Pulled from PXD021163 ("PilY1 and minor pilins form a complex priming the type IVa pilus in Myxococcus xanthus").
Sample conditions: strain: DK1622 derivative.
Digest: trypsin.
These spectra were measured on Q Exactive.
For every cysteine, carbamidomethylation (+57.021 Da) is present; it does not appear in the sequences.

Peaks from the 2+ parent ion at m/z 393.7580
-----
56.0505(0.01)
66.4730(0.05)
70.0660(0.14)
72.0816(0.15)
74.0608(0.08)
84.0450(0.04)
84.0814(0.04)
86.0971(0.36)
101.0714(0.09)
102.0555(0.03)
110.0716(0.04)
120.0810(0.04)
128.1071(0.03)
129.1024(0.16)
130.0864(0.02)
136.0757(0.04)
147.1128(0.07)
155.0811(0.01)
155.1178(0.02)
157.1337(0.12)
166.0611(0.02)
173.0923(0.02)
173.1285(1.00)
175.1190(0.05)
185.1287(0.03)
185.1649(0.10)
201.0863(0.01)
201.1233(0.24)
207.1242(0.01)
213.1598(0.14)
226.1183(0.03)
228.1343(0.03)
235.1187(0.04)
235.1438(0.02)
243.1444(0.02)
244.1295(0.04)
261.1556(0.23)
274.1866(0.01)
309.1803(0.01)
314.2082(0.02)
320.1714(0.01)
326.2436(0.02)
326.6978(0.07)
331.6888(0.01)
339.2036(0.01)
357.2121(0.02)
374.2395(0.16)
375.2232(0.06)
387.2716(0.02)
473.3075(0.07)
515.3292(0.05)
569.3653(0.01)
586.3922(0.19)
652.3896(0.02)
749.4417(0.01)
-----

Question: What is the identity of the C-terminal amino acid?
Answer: Lysine, K.

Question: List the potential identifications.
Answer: TVLVINK
Confidence: 0.99

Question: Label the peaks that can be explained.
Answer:
mz,ion
173.1285,a2
86.0971,imm L/I
201.1233,b2
261.1556,y2
586.3922,y5
129.1024,y1-18
374.2395,y3
72.0816,imm V
213.1598,int VL
185.1649,int VL-28
74.0608,a1
473.3075,y4
147.1128,y1
244.1295,y2-17
84.0814,imm K-17
228.1343,int IN
326.2436,int LVI
130.0864,y1-17
357.2121,y3-17
314.2082,b3
243.1444,y2-18
569.3653,y5-17
Probably mixed in: ALEDPHQLVR (3+, m/z 393.22): y1 175.1190, b2 185.1287, y2 274.1866, y3 387.2716, y4 515.3292, y5 652.3896, y6 749.4417